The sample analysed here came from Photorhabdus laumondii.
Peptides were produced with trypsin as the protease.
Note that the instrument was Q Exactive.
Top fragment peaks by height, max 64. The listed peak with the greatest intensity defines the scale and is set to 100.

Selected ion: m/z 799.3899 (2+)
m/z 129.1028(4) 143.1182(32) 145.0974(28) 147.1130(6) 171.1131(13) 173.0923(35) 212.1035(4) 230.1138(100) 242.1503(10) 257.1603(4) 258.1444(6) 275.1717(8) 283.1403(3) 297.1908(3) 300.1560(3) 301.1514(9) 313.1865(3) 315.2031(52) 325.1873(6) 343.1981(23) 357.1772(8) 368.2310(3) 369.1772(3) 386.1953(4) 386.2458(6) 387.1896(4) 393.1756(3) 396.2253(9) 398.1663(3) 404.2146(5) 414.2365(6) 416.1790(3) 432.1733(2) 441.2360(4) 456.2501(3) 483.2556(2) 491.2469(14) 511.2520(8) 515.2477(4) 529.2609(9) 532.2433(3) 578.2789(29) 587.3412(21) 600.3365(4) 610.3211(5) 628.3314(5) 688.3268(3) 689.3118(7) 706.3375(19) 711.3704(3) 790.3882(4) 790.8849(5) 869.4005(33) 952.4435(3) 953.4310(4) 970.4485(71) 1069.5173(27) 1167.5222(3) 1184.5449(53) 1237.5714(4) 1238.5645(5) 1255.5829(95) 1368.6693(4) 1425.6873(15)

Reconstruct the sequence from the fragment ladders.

Since the precursor at m/z 799.3899 has charge 2+, its neutral mass is 1596.765 Da.

The y series goes from the C-terminus, and its starting value is water plus a proton (19.018):
y1 147.1130: +128.0952 = K
y2 275.1717: +128.0587 = Q
y3 404.2146: +129.0429 = E
y4 491.2469: +87.0323 = S
y5 578.2789: +87.0320 = S
y6 706.3375: +128.0586 = Q
y7 869.4005: +163.0630 = Y
y8 970.4485: +101.0480 = T
y9 1069.5173: +99.0688 = V
y10 1184.5449: +115.0276 = D
y11 1255.5829: +71.0380 = A
y12 1368.6693: +113.0864 = L/I
y13 1425.6873: +57.0180 = G
What is left from the last y ion to MH+: 172.09 = a gap, perhaps A + T

For the b series, read from the N-terminus and start from a proton (1.007):
b2 173.0923: +172.0850 = a gap, perhaps A + T
b3 230.1138: +57.0215 = G
b4 343.1981: +113.0843 = L/I
b5 414.2365: +71.0384 = A
b6 529.2609: +115.0244 = D
b7 628.3314: +99.0705 = V

These steps get as far as [gap 172.0850]GLADVTYQSSEQK, leaving the gaps open. Leu and Ile weigh the same, so both are written L.

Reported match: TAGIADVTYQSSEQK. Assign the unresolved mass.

The gap of 172.0850 is TA, calculated 172.085.
Its calculated mass is 1596.763 Da, and the precursor gives 1596.765.

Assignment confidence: confident, 99%
Ion assignments:
| m/z | ion |
|---|---|
| 147.1130 | y1 +K |
| 275.1717 | y2 +Q |
| 404.2146 | y3 +E |
| 491.2469 | y4 +S |
| 578.2789 | y5 +S |
| 706.3375 | y6 +Q |
| 869.4005 | y7 +Y |
| 970.4485 | y8 +T |
| 1069.5173 | y9 +V |
| 1184.5449 | y10 +D |
| 1255.5829 | y11 +A |
| 1368.6693 | y12 +I |
| 1425.6873 | y13 +G |
| 173.0923 | b2 +TA |
| 230.1138 | b3 +G |
| 343.1981 | b4 +I |
| 414.2365 | b5 +A |
| 529.2609 | b6 +D |
| 628.3314 | b7 +V |
| 129.1028 | y1-H2O |
| 257.1603 | y2-H2O |
| 258.1444 | y2-NH3 |
| 387.1896 | y3-NH3 |
| 688.3268 | y6-H2O |
| 689.3118 | y6-NH3 |
| 952.4435 | y8-H2O |
| 953.4310 | y8-NH3 |
| 1167.5222 | y10-NH3 |
| 1237.5714 | y11-H2O |
| 1238.5645 | y11-NH3 |
| 212.1035 | b3-H2O |
| 325.1873 | b4-H2O |
| 396.2253 | b5-H2O |
| 511.2520 | b6-H2O |
| 610.3211 | b7-H2O |
| 711.3704 | b8-H2O |
| 145.0974 | a2 |
| 315.2031 | a4 |
| 386.2458 | a5 |
| 600.3365 | a7 |
| 790.3882 | precursor-H2O²⁺ |
| 143.1182 | internal-GI-CO |
| 171.1131 | internal-GI |
| 242.1503 | internal-AGI |
| 300.1560 | internal-IAD |
| 313.1865 | internal-AGIA |
| 357.1772 | internal-GIAD |
| 393.1756 | internal-TYQ |
| 432.1733 | internal-QSSE |
| 790.8849 | precursor-H2O²⁺ isotope |